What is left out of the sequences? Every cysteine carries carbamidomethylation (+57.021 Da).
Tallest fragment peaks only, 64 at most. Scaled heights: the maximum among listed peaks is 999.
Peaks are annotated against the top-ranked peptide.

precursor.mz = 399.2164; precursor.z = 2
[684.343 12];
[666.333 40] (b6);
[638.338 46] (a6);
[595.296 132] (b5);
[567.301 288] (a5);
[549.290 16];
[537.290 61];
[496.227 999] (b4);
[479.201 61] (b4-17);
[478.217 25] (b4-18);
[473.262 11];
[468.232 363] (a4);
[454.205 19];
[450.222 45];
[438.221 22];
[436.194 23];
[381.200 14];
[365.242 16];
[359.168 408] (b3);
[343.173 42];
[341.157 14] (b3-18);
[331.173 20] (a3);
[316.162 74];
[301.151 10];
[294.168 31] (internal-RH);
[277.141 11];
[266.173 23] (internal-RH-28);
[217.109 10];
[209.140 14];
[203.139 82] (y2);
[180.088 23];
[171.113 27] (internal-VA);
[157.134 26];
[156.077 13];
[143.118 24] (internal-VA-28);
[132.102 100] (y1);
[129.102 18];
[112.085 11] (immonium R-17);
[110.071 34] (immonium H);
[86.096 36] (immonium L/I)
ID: SDRHVAL, 99%
Theoretical neutral mass: 796.4192 Da
Error: -1.1 ppm
Matched intensity: 85%
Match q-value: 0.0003
Taxon: Caenorhabditis elegans
Neutral mass: 796.418 Da

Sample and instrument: Taxonomy: Caenorhabditis elegans. Experimental condition: strain: syp-4::ha(ie29); gfp::cosa-1(meIs8); genotype: HA-tagged SYP-4, GFP-tagged COSA-1; material: meiotic nuclei from germline; time: young adult (48 hours after L1); medium: peptone-enriched nematode growth medium with E. coli OP50; treatment: bait: anti-HA antibody (SYP-4::HA); extract: anti-HA immunoprecipitation, in-gel digestion. Digestion of the proteins employed chymotrypsin.